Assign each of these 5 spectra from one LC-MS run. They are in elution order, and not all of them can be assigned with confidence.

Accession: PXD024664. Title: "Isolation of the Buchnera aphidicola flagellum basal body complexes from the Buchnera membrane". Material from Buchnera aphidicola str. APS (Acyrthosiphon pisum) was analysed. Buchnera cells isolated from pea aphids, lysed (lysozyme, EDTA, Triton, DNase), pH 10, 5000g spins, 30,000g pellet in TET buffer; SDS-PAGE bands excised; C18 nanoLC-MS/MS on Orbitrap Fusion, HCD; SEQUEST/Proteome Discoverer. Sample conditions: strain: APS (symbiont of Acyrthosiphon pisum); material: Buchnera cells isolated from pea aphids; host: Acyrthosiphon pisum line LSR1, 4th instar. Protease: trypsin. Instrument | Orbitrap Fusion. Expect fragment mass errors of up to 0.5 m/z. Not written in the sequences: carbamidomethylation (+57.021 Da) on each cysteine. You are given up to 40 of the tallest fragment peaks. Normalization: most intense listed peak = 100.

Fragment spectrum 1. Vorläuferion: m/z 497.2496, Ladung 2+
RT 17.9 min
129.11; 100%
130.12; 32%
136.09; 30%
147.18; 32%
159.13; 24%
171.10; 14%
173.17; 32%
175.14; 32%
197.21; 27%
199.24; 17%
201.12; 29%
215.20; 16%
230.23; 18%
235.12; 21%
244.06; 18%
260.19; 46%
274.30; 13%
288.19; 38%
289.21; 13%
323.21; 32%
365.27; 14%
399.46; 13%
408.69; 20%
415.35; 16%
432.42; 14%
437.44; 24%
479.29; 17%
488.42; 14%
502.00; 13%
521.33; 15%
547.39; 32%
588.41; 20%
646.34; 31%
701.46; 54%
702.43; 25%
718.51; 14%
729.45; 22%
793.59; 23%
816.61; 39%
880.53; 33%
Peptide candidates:
#1 ISM[Oxidation]VGDDLK (confidence 90%)
Order taken from the database: G5-D7
Peak assignments: 129.11 -> y1-18, 147.18 -> y1, 173.17 -> a2, 201.12 -> b2, 260.19 -> y2, 274.30 -> y5(2+), 488.42 -> prec-18(2+), 547.39 -> y5, 646.34 -> y6, 793.59 -> y7, 880.53 -> y8

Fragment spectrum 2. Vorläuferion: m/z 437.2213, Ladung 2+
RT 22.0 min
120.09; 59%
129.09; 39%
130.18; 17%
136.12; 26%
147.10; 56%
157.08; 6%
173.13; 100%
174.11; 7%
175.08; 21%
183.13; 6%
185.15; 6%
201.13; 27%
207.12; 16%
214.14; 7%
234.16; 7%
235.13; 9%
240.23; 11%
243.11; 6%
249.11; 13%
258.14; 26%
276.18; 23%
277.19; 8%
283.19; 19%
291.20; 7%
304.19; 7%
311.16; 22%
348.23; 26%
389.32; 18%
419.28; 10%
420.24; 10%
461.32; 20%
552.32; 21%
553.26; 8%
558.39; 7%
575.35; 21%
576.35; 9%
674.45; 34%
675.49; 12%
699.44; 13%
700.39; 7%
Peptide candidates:
#1 SSFYIEK (confidence 95%)
Order taken from the database: E6-K7
Peak assignments: 120.09 -> immonium F, 129.09 -> y1-18, 136.12 -> immonium Y, 147.10 -> y1 or a2, 157.08 -> b2-18, 175.08 -> b2, 258.14 -> y2-18, 276.18 -> y2, 304.19 -> b3-18, 389.32 -> y3, 552.32 -> y4, 553.26 -> y4+i, 699.44 -> y5, 700.39 -> y5+i

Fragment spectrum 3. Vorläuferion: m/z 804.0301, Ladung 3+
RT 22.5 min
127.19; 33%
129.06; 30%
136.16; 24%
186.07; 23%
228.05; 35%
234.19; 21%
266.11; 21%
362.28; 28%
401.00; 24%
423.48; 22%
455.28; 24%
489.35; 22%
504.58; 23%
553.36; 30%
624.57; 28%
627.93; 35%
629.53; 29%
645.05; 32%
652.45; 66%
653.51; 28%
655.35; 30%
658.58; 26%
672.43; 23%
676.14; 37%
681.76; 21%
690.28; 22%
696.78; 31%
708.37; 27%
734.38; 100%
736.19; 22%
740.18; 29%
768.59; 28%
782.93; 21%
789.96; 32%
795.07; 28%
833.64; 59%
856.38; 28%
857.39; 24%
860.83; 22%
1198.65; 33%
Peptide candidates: unassigned

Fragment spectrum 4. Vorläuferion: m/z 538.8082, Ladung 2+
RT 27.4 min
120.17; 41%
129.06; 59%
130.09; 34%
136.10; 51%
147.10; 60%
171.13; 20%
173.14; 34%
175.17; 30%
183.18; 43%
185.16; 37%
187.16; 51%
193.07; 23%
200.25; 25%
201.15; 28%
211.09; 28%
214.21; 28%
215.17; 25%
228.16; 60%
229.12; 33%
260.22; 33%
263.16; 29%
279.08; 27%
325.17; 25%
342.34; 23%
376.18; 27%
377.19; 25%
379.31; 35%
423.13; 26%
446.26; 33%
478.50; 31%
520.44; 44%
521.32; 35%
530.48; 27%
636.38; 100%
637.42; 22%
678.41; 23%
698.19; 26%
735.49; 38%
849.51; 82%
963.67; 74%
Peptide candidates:
#1 INNVVNYIK (confidence 99%)
Order taken from the database: V5-Y7
Peak assignments: 129.06 -> y1-18, 136.10 -> immonium Y, 147.10 -> y1, 200.25 -> a2, 211.09 -> b2-17, 228.16 -> b2, 260.22 -> y2, 325.17 -> b3-17, 342.34 -> b3, 423.13 -> y3 or b4-18, 636.38 -> y5, 637.42 -> y5+i, 735.49 -> y6, 849.51 -> y7, 963.67 -> y8

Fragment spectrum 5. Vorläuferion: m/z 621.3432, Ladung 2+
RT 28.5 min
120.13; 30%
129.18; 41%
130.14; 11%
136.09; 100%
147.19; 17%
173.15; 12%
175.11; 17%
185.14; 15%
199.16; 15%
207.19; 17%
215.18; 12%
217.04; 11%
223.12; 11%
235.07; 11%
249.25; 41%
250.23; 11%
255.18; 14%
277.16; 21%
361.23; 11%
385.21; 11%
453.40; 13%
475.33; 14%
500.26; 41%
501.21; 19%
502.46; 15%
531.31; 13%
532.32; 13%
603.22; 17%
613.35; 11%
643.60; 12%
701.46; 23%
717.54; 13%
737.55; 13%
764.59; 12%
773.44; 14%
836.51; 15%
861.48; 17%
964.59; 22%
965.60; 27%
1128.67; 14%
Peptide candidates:
#1 IYEVFDSIKK (confidence 95%)
Order taken from the database: F5-D6, S7-K9
Peak assignments: 120.13 -> immonium F, 129.18 -> y1-18, 136.09 -> immonium Y, 147.19 -> y1, 249.25 -> a2, 277.16 -> b2, 475.33 -> y4, 737.55 -> y6, 836.51 -> y7, 965.60 -> y8, 1128.67 -> y9